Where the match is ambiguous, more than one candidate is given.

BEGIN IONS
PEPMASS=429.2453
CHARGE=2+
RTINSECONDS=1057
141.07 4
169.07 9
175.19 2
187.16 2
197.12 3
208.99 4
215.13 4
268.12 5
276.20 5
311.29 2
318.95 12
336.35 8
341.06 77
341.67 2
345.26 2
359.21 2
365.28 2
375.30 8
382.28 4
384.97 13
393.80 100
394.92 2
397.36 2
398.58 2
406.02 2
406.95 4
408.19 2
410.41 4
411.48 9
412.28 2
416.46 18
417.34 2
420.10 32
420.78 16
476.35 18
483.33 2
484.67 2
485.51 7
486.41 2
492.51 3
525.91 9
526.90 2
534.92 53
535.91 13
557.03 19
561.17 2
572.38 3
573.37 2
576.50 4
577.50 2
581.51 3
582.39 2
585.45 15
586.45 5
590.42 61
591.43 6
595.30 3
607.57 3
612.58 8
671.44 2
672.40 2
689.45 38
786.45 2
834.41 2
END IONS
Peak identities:
141.07  a2
169.07  b2
175.19  y1
268.12  b3
276.20  y2
336.35  y6-H2O++
345.26  y6++
365.28  b4-NH3
375.30  y3
382.28  b4
384.97  y7-H2O++
393.80  y7++
420.10  p-H2O++
476.35  y4
483.33  b5
572.38  y5-H2O
582.39  b6
590.42  y5
591.43  y5 M+1
671.44  y6-H2O
672.40  y6-NH3
689.45  y6
786.45  y7
Peptide: APVNTVTR
Chance of being right: 99%
Modified residues: none | Precursor mass error: -0.7 ppm | Explained intensity: 50% | Backbone bonds with an ion: 7 of 7 | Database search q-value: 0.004 | Observed mass: 856.476 Da

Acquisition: The digestion used trypsin. Instrument = LTQ Orbitrap Velos; fragmentation = CID. Expect fragment mass errors of up to 0.5 m/z.